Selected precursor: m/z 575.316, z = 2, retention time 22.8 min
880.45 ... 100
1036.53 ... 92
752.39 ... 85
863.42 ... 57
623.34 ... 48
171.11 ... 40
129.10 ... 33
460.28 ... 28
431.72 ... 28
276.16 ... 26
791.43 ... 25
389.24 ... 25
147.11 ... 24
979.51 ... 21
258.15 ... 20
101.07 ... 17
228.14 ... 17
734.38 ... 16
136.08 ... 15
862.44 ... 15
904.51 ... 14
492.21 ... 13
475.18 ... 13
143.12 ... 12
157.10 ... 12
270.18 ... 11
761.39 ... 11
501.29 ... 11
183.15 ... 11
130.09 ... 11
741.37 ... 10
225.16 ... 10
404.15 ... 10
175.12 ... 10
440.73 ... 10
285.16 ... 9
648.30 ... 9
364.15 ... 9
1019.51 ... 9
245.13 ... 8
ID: LGVQEYAIEK - 0.99
Modifications: none
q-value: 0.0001
Interpreted peaks: imm Q 101.07, y1-H2O 129.10, y1-NH3 130.09, imm Y 136.08, a2 143.12, y1 147.11, int. GV 157.10, b2 171.11, int. VQ 228.14, y2-H2O 258.15, b3 270.18, y2 276.16, int. GVQ 285.16, int. EYA 364.15, y3 389.24, y7-H2O++ 431.72, y7++ 440.73, y4 460.28, int. QEYA 492.21, y5 623.34, y6-H2O 734.38, y6 752.39, b7 761.39, y7-H2O 862.44, y7-NH3 863.42, y7 880.45, y8 979.51, y9-NH3 1019.51, y9 1036.53

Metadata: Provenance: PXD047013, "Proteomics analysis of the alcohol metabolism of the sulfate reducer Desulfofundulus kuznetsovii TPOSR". The sample was prepared from Desulfofundulus sp. TPOSR. The sample: strain: TPOSR (DSM 110707); genome: GCF_011393055.1; material: cells; treatment: lactate (20 mM) as electron donor; time: mid-exponential phase. The protease used was trypsin. Recorded with HCD fragmentation (instrument: Orbitrap Exploris 480).